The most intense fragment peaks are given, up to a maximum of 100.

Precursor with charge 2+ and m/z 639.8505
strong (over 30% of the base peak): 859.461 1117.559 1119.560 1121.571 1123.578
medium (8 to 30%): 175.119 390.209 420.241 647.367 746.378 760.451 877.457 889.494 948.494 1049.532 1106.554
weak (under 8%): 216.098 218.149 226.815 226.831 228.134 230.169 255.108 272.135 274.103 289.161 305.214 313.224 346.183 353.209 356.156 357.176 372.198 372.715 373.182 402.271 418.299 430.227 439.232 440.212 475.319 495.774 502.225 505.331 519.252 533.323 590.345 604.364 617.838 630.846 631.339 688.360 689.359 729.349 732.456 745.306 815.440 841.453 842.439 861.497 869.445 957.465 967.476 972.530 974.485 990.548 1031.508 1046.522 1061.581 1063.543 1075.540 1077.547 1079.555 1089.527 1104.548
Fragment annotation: 175.119 = y1+ +R; 289.161 = y2+ +N; 390.209 = y3+ +T; 519.252 = y4+ +E; 689.359 = y6+ +GL; 746.378 = y7+ +G; 859.461 = y8+ +I; 420.241 = b1+ +[TMTpro]-D; 533.323 = b2+ +I; 590.345 = b3+ +G; 647.367 = b4+ +G; 760.451 = b5+ +L; 889.494 = b6+ +E; 990.548 = b7+ +T; 272.135 = y2-NH3+; 372.198 = y3-H2O+; 373.182 = y3-NH3+; 502.225 = y4-NH3+; 729.349 = y7-NH3+; 841.453 = y8-H2O+; 842.439 = y8-NH3+; 972.530 = b7-H2O+; 505.331 = a2+; 732.456 = a5+; 861.497 = a6+; 630.846 = precursor-H2O++; 631.339 = precursor-NH3++; 216.098 = TN internal; 228.134 = IGG internal; 357.176 = GGLE internal; 305.214 = intact tag
Peptide: [TMTpro]-DIGGLETNR
Confidence: almost certain
Modifications: a TMTpro tag on the N-terminus
Mass error: -2.8 ppm
Bond coverage: 8 of 8
Precursor neutral mass: 1277.686 Da
Residues the ladder does not order: none

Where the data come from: Proteolytic enzyme: trypsin. Data were collected on Orbitrap Fusion Lumos.